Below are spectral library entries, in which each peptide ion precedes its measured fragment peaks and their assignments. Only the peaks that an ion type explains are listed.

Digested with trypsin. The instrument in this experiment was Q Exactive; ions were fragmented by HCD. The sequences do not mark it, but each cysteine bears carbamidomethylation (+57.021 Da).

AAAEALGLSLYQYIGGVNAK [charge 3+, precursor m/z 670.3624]
143.0812 ... 21 b2
143.1176 ... 5 LG-CO internal
147.1124 ... 9 y1
158.0920 ... 3 NA-CO internal
171.1123 ... 6 LG internal
173.0917 ... 4 AE-CO internal
185.1278 ... 4 AL internal
186.0872 ... 3 NA internal
201.0866 ... 18 AE internal
201.1230 ... 17 y2-NH3
214.1181 ... 20 b3
218.1494 ... 12 y2
228.1341 ... 4 IGG internal
240.1336 ... 10 GLS-H2O internal
242.1493 ... 6 ALG internal
249.1592 ... 16 LY-CO internal
258.1444 ... 8 GLS internal
264.1334 ... 4 YQ-CO internal
271.1386 ... 4 GVN internal
272.1234 ... 23 AAE internal
277.1541 ... 7 LY internal
285.1551 ... 5 VNA internal
292.1285 ... 28 YQ internal
315.1654 ... 19 y3-NH3
325.1502 ... 6 b4-H2O
327.2024 ... 4 IGGV internal
328.1617 ... 6 GGVN internal
332.1921 ... 31 y3
343.1605 ... 18 b4
364.1860 ... 3 SLY internal
371.2287 ... 4 LGLS internal
385.2074 ... 3 AEAL internal
386.2026 ... 5 a5
396.1872 ... 3 b5-H2O
405.2122 ... 5 LYQ internal
414.1977 ... 14 b5
414.2331 ... 3 y4-NH3
431.2606 ... 6 y4
455.1924 ... 5 YQY internal
471.2565 ... 3 y5-NH3
488.2820 ... 19 y5
499.2882 ... 5 a6
527.2827 ... 13 b6
528.2789 ... 7 y6-NH3
545.3034 ... 100 y6
584.3025 ... 11 b7
658.3868 ... 47 y7
697.3864 ... 9 b8
766.4089 ... 16 b9-H2O
784.4192 ... 6 b9
821.4498 ... 47 y8
879.4932 ... 6 b10-H2O
932.4832 ... 16 y9-NH3
949.5088 ... 15 y9
1112.5714 ... 13 y10
1312.6919 ... 5 y12
Estimated confidence: firm, 99%

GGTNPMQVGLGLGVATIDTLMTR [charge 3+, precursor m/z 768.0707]
159.0763 ... 4 GT internal
171.1124 ... 12 GL internal
173.0918 ... 8 AT internal
175.1186 ... 22 y1
187.1438 ... 19 TI-CO internal
197.1281 ... 5 TI-H2O internal
198.0870 ... 15 b3-H2O
201.1053 ... 5 PM-CO internal
201.1228 ... 5 ID-CO internal
212.1024 ... 4 NP internal
215.1387 ... 10 TI internal
216.0973 ... 12 b3
228.1339 ... 15 QV internal
229.1005 ... 6 PM internal
229.1177 ... 6 ID internal
259.1394 ... 6 y2-NH3
270.1809 ... 4 VGL internal
276.1664 ... 14 y2
284.1962 ... 5 LGL internal
285.1546 ... 4 QVG internal
311.1703 ... 5 y5(2+)
312.1295 ... 18 b4-H2O
312.1547 ... 5 TID-H2O internal
330.1405 ... 8 b4
330.1653 ... 9 TID internal
341.2177 ... 4 GLGL internal
357.1583 ... 31 PMQ internal
390.1796 ... 5 y3-NH3
398.2388 ... 6 QVGL internal
407.2065 ... 22 y3
456.2281 ... 8 PMQV internal
502.2673 ... 9 y9-H2O(2+)
520.2897 ... 16 y4
541.2047 ... 5 b6-NH3
558.2321 ... 7 b6
580.3095 ... 4 y11-H2O(2+)
621.3379 ... 76 y5
626.3306 ... 7 PMQVGL internal
669.2651 ... 8 b7-NH3
686.2917 ... 9 b7
718.3553 ... 8 y6-H2O
736.3641 ... 100 y6
785.3597 ... 14 b8
825.3550 ... 4 b9-NH3
842.3809 ... 6 b9
849.4486 ... 54 y7
932.4867 ... 5 y8-H2O
937.4586 ... 5 b10-H2O
938.4401 ... 4 b10-NH3
950.4959 ... 89 y8
955.4684 ... 9 b10
994.4723 ... 7 b11-H2O
995.4692 ... 8 b11-NH3
1003.5245 ... 20 y9-H2O
1012.4863 ... 23 b11
1021.5333 ... 92 y9
1107.5610 ... 5 b12-H2O
1120.6044 ... 9 y10
1125.5701 ... 6 b12
1159.6118 ... 12 y11-H2O
1164.5798 ... 12 b13-H2O
1177.6229 ... 29 y11
1182.5931 ... 31 b13
1329.7178 ... 6 y13-H2O
1347.7330 ... 4 y13
Estimated confidence: firm, 99%

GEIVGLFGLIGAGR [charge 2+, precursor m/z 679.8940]
102.0551 ... 6 immonium E
112.0871 ... 2 immonium R-NH3
120.0807 ... 21 immonium F
129.1022 ... 8 VG-CO internal
143.1177 ... 5 GL-CO internal
157.0969 ... 3 VG internal
158.0920 ... 5 y1-NH3
159.0761 ... 14 a2
171.1123 ... 6 GL internal
175.1186 ... 11 y1
185.1646 ... 14 IV-CO internal
187.0710 ... 55 b2
213.1593 ... 7 IV internal
215.1136 ... 4 y2-NH3
215.1385 ... 5 EI-CO internal
232.1398 ... 8 y2
243.1336 ... 5 EI internal
270.1805 ... 15 IVG internal
272.1598 ... 15 a3
282.1442 ... 2 b3-H2O
284.1964 ... 2 GLI internal
300.1547 ... 63 b3
303.1765 ... 5 y3
318.1804 ... 6 GLF internal
341.2176 ... 2 GLIG internal
343.1739 ... 2 y4-NH3
360.1981 ... 31 y4
371.2279 ... 4 a4
375.2016 ... 3 GLFG internal
381.2127 ... 2 b4-H2O
399.2221 ... 4 b4
428.2497 ... 5 a5
431.2646 ... 2 LFGL internal
438.2336 ... 3 b5-H2O
456.2443 ... 8 b5
473.2820 ... 22 y5
541.3351 ... 4 a6
551.3201 ... 2 b6-H2O
569.3281 ... 3 b6
586.3652 ... 10 y6
626.3618 ... 2 y7-NH3
643.3873 ... 61 y7
698.3874 ... 2 b7-H2O
790.4549 ... 73 y8
903.5392 ... 20 y9
960.5605 ... 100 y10
1059.6292 ... 33 y11
1172.7140 ... 2 y12
Estimated confidence: firm, 99%

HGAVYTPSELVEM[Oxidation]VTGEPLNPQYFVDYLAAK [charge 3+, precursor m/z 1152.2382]
247.1101 ... 7 M[Oxidation]V internal
248.1137 ... 8 b3-H2O
259.0740 ... 11 EM[Oxidation]-H2O internal
266.1242 ... 15 b3
277.0846 ... 19 EM[Oxidation] internal
288.1185 ... 8 TGE internal
289.1863 ... 21 y3
296.1231 ... 7 PSE-H2O internal
314.1339 ... 6 PSE internal
325.1862 ... 68 PLN internal
330.1474 ... 7 M[Oxidation]VT-H2O internal
337.1973 ... 7 a4
340.1618 ... 5 NPQ internal
348.1579 ... 8 M[Oxidation]VT internal
358.1418 ... 8 VEM[Oxidation]-H2O internal
365.1924 ... 28 b4
376.1526 ... 19 VEM[Oxidation] internal
389.1809 ... 18 PQY internal
402.2700 ... 12 y4
427.2181 ... 10 PSEL internal
462.7131 ... 12 b9-H2O(2+)
471.7187 ... 7 b9(2+)
489.2356 ... 5 LVEM[Oxidation] internal
500.2602 ... 7 a5
526.2869 ... 7 PSELV internal
528.2582 ... 52 b5
536.2504 ... 12 PQYF internal
550.2988 ... 6 PLNPQ internal
565.3333 ... 21 y5
577.7949 ... 28 b11(2+)
601.3093 ... 6 a6
611.2921 ... 24 b6-H2O
629.3032 ... 60 b6
635.3185 ... 12 PQYFV internal
642.3162 ... 16 b12(2+)
655.3298 ... 7 PSELVE internal
657.8389 ... 16 y11(2+)
680.3601 ... 24 y6
713.3645 ... 7 PLNPQY internal
714.8613 ... 6 y12(2+)
715.8312 ... 11 b13(2+)
750.3439 ... 14 PQYFVD internal
779.4286 ... 18 y7
813.3892 ... 6 b8
815.8925 ... 6 b15(2+)
819.9286 ... 17 y14(2+)
820.4302 ... 20 y14(2+) iso1
924.4177 ... 5 b9-H2O
926.4970 ... 27 y8
942.4294 ... 42 b9
1027.5203 ... 7 a10
1055.5139 ... 57 b10
1089.5602 ... 23 y9
1126.5897 ... 6 a11
1136.5717 ... 5 b11-H2O
1154.5826 ... 51 b11
1217.6184 ... 6 y10
1265.6152 ... 5 b12-H2O
1283.6252 ... 31 b12
1314.6713 ... 100 y11
1366.6564 ... 6 b13-CH4SO
1428.7135 ... 21 y12
1430.6625 ... 19 b13
1465.7316 ... 5 b14-CH4SO
1529.7301 ... 14 b14
1541.8076 ... 5 y13
1630.7808 ... 5 b15
1631.7748 ... 6 b15 iso1
1638.8499 ... 66 y14
1752.8431 ... 17 b17-CH4SO
1816.8409 ... 35 b17
1824.9166 ... 13 y16
1925.9573 ... 9 y17
2141.0239 ... 5 b20
Estimated confidence: firm, 99%

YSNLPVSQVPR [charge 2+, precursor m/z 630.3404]
87.0557 ... 42 immonium N
136.0755 ... 52 immonium Y
169.1333 ... 5 PV-CO internal
175.1187 ... 7 y1
197.1283 ... 3 PV internal
200.1390 ... 11 NL-CO internal
202.0820 ... 9 SN internal
216.0976 ... 1 SQ internal
223.1072 ... 9 a2
228.1337 ... 3 NL internal
233.0914 ... 3 b2-H2O
251.1022 ... 9 b2
255.1448 ... 3 y2-NH3
272.1712 ... 11 y2
284.1600 ... 1 PVS internal
315.1655 ... 4 SNL internal
337.1496 ... 2 a3
347.1344 ... 13 b3-H2O
365.1448 ... 22 b3
371.2393 ... 3 y3
391.7289 ... 8 y7(2+)
412.2183 ... 4 SNLP internal
450.2345 ... 6 a4
478.2290 ... 3 b4
499.2970 ... 2 y4
511.2869 ... 4 PVSQV internal
586.3300 ... 10 y5
685.3976 ... 7 y6
764.4407 ... 2 y7-H2O
765.4274 ... 2 y7-NH3
782.4498 ... 100 y7
895.5353 ... 6 y8
1009.5787 ... 5 y9
1096.6064 ... 2 y10
Estimated confidence: firm, 99%